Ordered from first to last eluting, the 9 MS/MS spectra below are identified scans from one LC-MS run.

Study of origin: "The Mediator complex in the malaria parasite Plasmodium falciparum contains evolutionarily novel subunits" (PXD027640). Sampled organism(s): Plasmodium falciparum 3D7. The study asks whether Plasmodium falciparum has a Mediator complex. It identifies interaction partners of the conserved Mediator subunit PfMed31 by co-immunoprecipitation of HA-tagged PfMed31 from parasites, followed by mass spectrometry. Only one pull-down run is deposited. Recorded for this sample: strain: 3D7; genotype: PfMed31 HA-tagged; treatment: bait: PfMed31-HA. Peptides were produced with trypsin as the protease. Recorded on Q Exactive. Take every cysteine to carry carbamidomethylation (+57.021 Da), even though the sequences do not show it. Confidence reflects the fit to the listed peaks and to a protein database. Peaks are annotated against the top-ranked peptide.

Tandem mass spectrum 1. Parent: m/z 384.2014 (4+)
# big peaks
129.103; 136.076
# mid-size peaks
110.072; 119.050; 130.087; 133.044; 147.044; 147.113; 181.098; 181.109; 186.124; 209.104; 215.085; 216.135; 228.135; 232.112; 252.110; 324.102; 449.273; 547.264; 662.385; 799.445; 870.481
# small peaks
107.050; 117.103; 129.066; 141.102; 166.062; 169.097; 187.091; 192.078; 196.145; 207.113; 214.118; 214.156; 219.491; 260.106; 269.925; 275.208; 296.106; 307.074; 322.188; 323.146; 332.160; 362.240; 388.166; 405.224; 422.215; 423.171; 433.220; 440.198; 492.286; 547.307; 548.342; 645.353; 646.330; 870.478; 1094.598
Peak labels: 110.072 (imm(H)), 129.103 (y1-H2O), 130.087 (y1-NH3), 133.044 (imm(C(cam))), 136.076 (imm(Y)), 147.113 (y1), 181.109 (internal AH-CO), 186.124 (internal NV-CO), 209.104 (internal AH), 214.118 (internal NV), 216.135 (y4-H2O²⁺), 228.135 (internal VQ), 232.112 (internal CV-CO), 252.110 (internal HN), 260.106 (internal CV), 275.208 (y2), 296.106 (a2), 322.188 (internal IAH), 323.146 (internal AHN), 324.102 (b2), 362.240 (y3), 388.166 (internal CVQ), 422.215 (internal AHNV), 423.171 (b3), 449.273 (y4), 492.286 (y9²⁺), 547.307 (y10-H2O²⁺), 548.342 (y5), 645.353 (y6-NH3), 662.385 (y6), 799.445 (y7), 870.478 (y8), 1094.598 (y10-NH3)
Rank 1: YCVQIAHNVSSKK
Estimated confidence: 0.99
Mods: only the fixed ones
Formula: C66H108N20O20S
Backbone bonds with an ion: 11 of 12
Organism: Plasmodium falciparum

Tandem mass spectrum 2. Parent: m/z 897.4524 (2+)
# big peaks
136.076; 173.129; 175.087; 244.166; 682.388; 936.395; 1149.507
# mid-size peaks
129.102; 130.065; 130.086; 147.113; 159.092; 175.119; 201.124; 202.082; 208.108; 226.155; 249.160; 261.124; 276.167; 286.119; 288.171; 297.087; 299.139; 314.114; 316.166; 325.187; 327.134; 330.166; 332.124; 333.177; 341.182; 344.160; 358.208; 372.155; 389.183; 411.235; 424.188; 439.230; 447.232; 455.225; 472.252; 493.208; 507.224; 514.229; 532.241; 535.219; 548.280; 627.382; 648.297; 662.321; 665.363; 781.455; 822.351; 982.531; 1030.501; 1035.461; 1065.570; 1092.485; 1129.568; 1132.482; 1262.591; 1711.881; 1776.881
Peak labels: 129.102 (y1-H2O), 130.086 (y1-NH3), 136.076 (imm(Y)), 147.113 (y1), 208.108 (b2-H2O), 226.155 (y2-H2O), 244.166 (y2), 325.187 (internal PLN), 341.182 (y3-NH3), 358.208 (y3), 372.155 (b3-NH3), 389.183 (b3), 424.188 (internal PYY), 439.230 (internal PLNN), 455.225 (y4-NH3), 472.252 (y4), 535.219 (b4-NH3), 648.297 (b5-NH3), 665.363 (y6-NH3), 682.388 (y6), 781.455 (y7), 982.531 (y9), 1065.570 (y10-CH4SO), 1129.568 (y10)
Rank 1: QPYYLM(ox)SNVPLNNPK
Estimated confidence: 0.99
Mods: oxidation on M6
Formula: C81H124N20O24S
Backbone bonds with an ion: 9 of 14
Organism: Plasmodium falciparum

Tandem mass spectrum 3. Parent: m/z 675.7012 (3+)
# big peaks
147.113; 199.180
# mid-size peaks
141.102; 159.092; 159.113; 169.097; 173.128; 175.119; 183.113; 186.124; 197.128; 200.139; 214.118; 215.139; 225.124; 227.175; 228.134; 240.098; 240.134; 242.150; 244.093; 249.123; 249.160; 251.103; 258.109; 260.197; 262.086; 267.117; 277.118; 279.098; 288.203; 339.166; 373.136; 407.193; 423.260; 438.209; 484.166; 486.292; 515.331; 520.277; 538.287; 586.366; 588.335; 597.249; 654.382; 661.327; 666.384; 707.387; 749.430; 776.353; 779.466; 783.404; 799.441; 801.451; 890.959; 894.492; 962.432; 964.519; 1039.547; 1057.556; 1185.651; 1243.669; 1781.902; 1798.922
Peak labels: 147.113 (y1), 199.180 (a2), 227.175 (b2), 260.197 (y2), 373.136 (internal EEN), 407.193 (internal KYD), 423.260 (y3), 520.277 (y4-H2O), 538.287 (y4), 666.384 (y5), 779.466 (y6), 890.959 (y14-H2O²⁺), 894.492 (y7), 1039.547 (y8-H2O), 1057.556 (y8), 1185.651 (y9), 1781.902 (y14-NH3), 1798.922 (y14)
Rank 1: LIQEENIKYDIKDYIK
Estimated confidence: 0.99
Mods: none
Formula: C93H149N21O29
Backbone bonds with an ion: 10 of 15
Organism: Plasmodium falciparum

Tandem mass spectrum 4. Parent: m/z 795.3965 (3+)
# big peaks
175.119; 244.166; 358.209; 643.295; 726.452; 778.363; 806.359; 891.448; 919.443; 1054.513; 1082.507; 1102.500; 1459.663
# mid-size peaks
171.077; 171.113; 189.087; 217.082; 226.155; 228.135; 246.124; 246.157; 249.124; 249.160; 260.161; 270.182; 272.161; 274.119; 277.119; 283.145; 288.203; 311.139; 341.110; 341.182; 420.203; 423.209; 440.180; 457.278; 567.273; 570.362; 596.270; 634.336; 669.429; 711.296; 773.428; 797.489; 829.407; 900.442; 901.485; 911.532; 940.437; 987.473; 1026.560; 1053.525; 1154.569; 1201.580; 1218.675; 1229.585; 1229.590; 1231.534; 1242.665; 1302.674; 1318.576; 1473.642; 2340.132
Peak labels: 226.155 (y2-H2O), 228.135 (internal AGV), 244.166 (y2), 249.124 (internal FE-CO), 270.182 (internal GVI), 277.119 (internal FE), 283.145 (internal YF-CO), 311.139 (internal YF), 341.182 (y3-NH3), 358.209 (y3), 423.209 (b3), 440.180 (internal YFE), 457.278 (y4), 570.362 (y5), 643.295 (b5), 669.429 (y6), 726.452 (y7), 778.363 (a6), 797.489 (y8), 806.359 (b6), 891.448 (a7), 911.532 (y9), 919.443 (b7), 1026.560 (y10), 1054.513 (a8), 1082.507 (b8), 1201.580 (a9), 1229.585 (b9), 1302.674 (y12), 1473.642 (b11)
Rank 1: RHEGYYIYFEDNAGVIVNPK
Estimated confidence: 0.99
Mods: none
Formula: C110H158N28O32
Backbone bonds with an ion: 15 of 19
Organism: Plasmodium falciparum

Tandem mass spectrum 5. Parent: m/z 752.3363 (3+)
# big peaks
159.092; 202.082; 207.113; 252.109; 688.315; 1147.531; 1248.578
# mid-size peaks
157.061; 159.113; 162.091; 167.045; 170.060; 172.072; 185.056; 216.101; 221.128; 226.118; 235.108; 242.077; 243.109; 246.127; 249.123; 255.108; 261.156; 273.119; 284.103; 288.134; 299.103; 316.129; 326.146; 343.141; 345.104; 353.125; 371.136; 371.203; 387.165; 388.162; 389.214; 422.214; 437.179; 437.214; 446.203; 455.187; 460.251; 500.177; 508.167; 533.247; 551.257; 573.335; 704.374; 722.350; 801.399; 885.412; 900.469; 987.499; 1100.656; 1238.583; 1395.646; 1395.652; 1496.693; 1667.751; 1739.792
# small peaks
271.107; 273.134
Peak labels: 207.113 (a2), 235.108 (b2), 261.156 (y2), 371.203 (y3-H2O), 389.214 (y3), 460.251 (y4), 573.335 (y5), 704.374 (y6), 1238.583 (y11)
Rank 1: SFYDNDFKGESNFMLAQNK
Estimated confidence: 0.90
Mods: none
Formula: C100H143N25O33S
Backbone bonds with an ion: 7 of 18
Organism: Plasmodium falciparum

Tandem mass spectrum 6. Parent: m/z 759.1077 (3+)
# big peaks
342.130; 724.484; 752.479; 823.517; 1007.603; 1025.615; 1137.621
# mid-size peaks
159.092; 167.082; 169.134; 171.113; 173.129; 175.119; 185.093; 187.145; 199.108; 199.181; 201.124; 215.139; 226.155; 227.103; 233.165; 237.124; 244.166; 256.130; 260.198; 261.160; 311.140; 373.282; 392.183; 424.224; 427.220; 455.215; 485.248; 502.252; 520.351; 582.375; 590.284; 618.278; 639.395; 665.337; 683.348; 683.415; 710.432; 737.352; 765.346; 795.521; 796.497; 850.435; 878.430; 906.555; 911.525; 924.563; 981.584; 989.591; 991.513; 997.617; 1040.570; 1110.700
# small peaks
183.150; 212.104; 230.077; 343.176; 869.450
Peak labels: 171.113 (internal GI), 187.145 (y3²⁺), 199.108 (internal PE-CO), 199.181 (a2), 215.139 (internal TI), 227.103 (internal PE), 233.165 (internal FL-CO), 260.198 (y2), 261.160 (internal FL), 311.140 (internal YF), 342.130 (internal PED), 373.282 (y3), 392.183 (internal DLY), 424.224 (internal LYF), 455.215 (internal IPED), 520.351 (y4), 582.375 (b5), 618.278 (internal PEDLY), 639.395 (b6), 683.415 (y5), 724.484 (a7), 752.479 (b7), 765.346 (internal PEDLYF), 795.521 (a8), 796.497 (y6), 823.517 (b8), 906.555 (b9-H2O), 911.525 (y7), 924.563 (b9), 997.617 (a10), 1007.603 (b10-H2O), 1025.615 (b10), 1040.570 (y8), 1137.621 (y9)
Rank 1: ILRAQGIATTIPEDLYFLIK
Estimated confidence: 0.99
Mods: none
Formula: C107H175N25O29
Backbone bonds with an ion: 14 of 19
Organism: Plasmodium falciparum

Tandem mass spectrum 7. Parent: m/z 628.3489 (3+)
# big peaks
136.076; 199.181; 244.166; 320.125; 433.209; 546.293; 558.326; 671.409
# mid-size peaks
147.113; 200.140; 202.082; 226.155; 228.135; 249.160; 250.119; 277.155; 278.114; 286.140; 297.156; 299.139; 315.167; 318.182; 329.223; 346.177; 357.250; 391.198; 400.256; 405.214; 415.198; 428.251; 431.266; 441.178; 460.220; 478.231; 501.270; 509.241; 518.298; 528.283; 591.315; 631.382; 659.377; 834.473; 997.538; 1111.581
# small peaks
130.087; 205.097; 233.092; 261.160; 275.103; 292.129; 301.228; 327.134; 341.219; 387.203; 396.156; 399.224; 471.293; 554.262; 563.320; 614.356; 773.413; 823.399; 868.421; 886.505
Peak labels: 130.087 (y1-NH3), 136.076 (imm(Y)), 147.113 (y1), 199.181 (a2), 200.140 (internal IN-CO), 202.082 (internal SN), 205.097 (internal GF), 226.155 (y2-H2O), 228.135 (internal IN), 244.166 (y2), 249.160 (internal YI-CO), 250.119 (internal NY-CO), 261.160 (internal FL), 277.155 (internal YI), 278.114 (internal NY), 286.140 (internal IDG), 297.156 (internal ISN-H2O), 299.139 (internal YY-CO), 315.167 (internal ISN), 318.182 (internal GFL), 320.125 (internal DGF), 327.134 (internal YY), 341.219 (internal LIN), 357.250 (y3), 391.198 (internal INY), 399.224 (b4), 428.251 (internal ISNI), 431.266 (internal GFLI), 433.209 (internal IDGF), 441.178 (internal NYY), 471.293 (y4), 478.231 (internal YISN), 518.298 (a5), 528.283 (b5-H2O), 546.293 (b5), 554.262 (internal INYY), 558.326 (y5), 631.382 (a6), 659.377 (b6), 671.409 (y6), 834.473 (y7), 886.505 (b8), 997.538 (y8), 1111.581 (y9)
Rank 1: IIDGFLINYYISNIPK
Estimated confidence: 0.99
Mods: none
Formula: C91H139N19O24
Backbone bonds with an ion: 12 of 15
Organism: Plasmodium falciparum

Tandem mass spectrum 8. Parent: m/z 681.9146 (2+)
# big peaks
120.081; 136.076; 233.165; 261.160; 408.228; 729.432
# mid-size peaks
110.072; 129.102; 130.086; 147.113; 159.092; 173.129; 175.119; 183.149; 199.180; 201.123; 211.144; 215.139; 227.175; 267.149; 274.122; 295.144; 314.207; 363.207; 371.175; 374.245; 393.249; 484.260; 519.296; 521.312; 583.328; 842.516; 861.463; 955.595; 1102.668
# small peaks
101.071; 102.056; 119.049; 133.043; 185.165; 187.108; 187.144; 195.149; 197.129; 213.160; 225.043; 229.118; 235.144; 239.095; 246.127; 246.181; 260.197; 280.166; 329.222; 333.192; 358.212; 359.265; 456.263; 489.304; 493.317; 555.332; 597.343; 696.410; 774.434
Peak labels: 120.081 (imm(F)), 129.102 (y1-H2O), 130.086 (y1-NH3), 133.043 (imm(C(cam))), 147.113 (y1), 183.149 (internal IP-CO), 185.165 (internal LV-CO), 199.180 (internal LI-CO), 211.144 (internal IP), 213.160 (internal LV), 227.175 (internal LI), 233.165 (a2), 246.127 (internal LC-CO), 246.181 (y2), 261.160 (b2), 267.149 (internal FF-CO), 274.122 (internal LC), 295.144 (internal FF), 359.265 (y3), 371.175 (internal PLC), 374.245 (internal FLI), 408.228 (b3), 484.260 (internal IPLC), 493.317 (a4), 519.296 (y4), 521.312 (b4), 583.328 (internal PLCLV), 729.432 (y6), 842.516 (y7), 955.595 (y8), 1102.668 (y9)
Rank 1: IFFLIPLCLVK
Estimated confidence: 0.99
Mods: only the fixed ones
Formula: C69H111N13O13S
Backbone bonds with an ion: 8 of 10
Organism: Plasmodium falciparum

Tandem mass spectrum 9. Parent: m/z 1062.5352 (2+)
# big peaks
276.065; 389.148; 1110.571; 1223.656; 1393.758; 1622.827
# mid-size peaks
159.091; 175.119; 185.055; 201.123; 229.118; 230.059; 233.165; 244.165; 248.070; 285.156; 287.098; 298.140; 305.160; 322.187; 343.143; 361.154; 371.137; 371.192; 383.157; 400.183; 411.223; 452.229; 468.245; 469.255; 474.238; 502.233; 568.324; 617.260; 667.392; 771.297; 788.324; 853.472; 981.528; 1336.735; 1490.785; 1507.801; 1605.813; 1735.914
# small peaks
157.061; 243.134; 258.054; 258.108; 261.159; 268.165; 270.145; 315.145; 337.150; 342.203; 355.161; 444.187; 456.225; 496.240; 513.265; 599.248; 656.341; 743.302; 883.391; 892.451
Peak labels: 159.091 (imm(W)), 175.119 (y1), 201.123 (internal DL-CO), 229.118 (internal DL), 243.134 (internal IE), 248.070 (a2), 258.054 (b2-H2O), 258.108 (internal EQ), 276.065 (b2), 285.156 (internal NGI), 287.098 (internal DNG), 305.160 (y2-NH3), 315.145 (internal QW), 322.187 (y2), 342.203 (internal DLL), 361.154 (a3), 371.137 (b3-H2O), 371.192 (internal IEQ), 389.148 (b3), 400.183 (internal LDNG), 444.187 (internal EQW), 452.229 (y3-NH3), 469.255 (y3), 474.238 (a4), 502.233 (b4), 568.324 (y4), 599.248 (b5-H2O), 617.260 (b5), 667.392 (y5), 771.297 (b7-NH3), 788.324 (b7), 853.472 (y6), 883.391 (b8-H2O), 981.528 (y7), 1110.571 (y8), 1223.656 (y9), 1336.735 (y10), 1393.758 (y11), 1490.785 (y12-NH3), 1507.801 (y12), 1605.813 (y13-NH3), 1622.827 (y13), 1735.914 (y14)
Rank 1: CDLLDNGIIEQWVVFFR
Estimated confidence: 0.99
Mods: only the fixed ones
Formula: C98H146N24O27S
Backbone bonds with an ion: 15 of 16
Organism: Plasmodium falciparum